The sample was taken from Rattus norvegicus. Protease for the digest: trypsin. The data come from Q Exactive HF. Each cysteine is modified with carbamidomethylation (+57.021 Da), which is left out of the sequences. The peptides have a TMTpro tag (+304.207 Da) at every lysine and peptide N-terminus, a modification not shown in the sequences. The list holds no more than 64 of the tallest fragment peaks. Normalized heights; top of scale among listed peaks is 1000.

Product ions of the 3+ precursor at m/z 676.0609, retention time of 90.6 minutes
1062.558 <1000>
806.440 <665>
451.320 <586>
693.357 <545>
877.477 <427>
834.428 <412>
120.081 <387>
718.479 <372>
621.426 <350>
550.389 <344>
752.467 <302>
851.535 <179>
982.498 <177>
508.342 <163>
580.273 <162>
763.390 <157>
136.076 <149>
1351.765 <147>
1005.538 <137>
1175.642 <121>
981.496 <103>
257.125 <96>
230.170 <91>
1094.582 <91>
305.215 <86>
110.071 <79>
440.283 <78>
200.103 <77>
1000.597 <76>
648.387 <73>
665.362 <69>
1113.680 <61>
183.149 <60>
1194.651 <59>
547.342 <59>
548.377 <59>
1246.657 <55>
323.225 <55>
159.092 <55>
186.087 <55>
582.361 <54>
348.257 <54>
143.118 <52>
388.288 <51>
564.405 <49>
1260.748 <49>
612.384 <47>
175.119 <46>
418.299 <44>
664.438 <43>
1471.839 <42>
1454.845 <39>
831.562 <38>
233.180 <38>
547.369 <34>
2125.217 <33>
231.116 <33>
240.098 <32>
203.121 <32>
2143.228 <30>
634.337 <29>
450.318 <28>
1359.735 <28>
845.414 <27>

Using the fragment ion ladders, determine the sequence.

Precursor: m/z 676.0609; charge: 3+; neutral mass: 2025.161 Da.

Series: y; read from: C-terminus; start: water plus a proton (19.018):
y1 451.320: +432.302 = K(+304.21)
y2 550.389: +99.069 = V
y3 621.426: +71.037 = A
y4 752.467: +131.041 = M
y5 851.535: +99.068 = V
MH+ minus the last y ion: 1174.63 = a gap, left open

b ions: N-terminus first, starting mass one proton (1.007):
b2 580.273: +579.266 = a gap that may be C(+57.02) + D, after taking off the terminal +304.21 (this step gives no order)
b3 693.357: +113.084 = L/I
b4 806.440: +113.083 = L/I
b5 877.477: +71.037 = A
b6 1005.538: +128.061 = Q
b7 1062.558: +57.020 = G
b8 1175.642: +113.084 = L/I

Putting the steps together: [579.266]LLAQGLVMAVK. This is not a full sequence. L stands for leucine or isoleucine, which have the same mass.

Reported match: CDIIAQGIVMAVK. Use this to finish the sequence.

The gap of 579.266 is [TMTpro]-C[Carbamidomethyl]D, calculated 579.265.
The whole peptide comes to 2025.161 Da, against 2025.161 measured.

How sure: 0.99
Peaks accounted for: 451.320 (y1) | 550.389 (y2) | 621.426 (y3) | 752.467 (y4) | 851.535 (y5) | 580.273 (b2) | 693.357 (b3) | 806.440 (b4) | 877.477 (b5) | 1005.538 (b6) | 1062.558 (b7) | 1175.642 (b8) | 665.362 (a3) | 186.087 (internal QG) | 200.103 (internal AQ) | 203.121 (internal VM-CO) | 231.116 (internal VM) | 257.125 (internal AQG) | 305.215 (cleaved tag)